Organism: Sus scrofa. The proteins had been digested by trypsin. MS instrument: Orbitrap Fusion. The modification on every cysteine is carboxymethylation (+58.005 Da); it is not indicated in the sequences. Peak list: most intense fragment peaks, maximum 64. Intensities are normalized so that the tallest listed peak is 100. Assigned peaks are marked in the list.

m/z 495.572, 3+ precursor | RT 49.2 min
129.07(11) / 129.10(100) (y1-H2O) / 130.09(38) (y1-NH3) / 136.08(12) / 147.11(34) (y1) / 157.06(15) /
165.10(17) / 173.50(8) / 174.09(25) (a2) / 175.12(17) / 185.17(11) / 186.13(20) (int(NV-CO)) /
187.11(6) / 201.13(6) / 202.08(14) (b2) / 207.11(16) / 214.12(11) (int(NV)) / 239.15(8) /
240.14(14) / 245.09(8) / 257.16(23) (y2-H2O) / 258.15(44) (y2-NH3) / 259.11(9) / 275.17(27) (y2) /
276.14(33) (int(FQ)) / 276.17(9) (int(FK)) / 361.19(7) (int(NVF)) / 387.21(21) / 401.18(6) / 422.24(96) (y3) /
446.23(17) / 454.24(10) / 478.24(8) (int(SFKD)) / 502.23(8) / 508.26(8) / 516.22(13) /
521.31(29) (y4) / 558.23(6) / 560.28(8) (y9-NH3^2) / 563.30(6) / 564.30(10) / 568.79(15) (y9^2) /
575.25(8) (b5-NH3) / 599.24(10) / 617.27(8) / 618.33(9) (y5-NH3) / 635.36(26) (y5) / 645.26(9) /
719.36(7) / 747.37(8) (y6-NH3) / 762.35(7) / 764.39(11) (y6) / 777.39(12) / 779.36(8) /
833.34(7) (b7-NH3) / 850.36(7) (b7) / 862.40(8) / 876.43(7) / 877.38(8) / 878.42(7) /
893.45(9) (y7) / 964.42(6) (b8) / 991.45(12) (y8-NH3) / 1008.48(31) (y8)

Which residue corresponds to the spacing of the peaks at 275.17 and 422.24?
Gap 147.07: phenylalanine (F), residue mass 147.07.

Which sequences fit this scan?
NSFKDEENVFQK
Certainty: secure, 99%

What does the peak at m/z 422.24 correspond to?
The ion y3 accounts for m/z 422.24: the last 3 residues (FQK), charge 1+.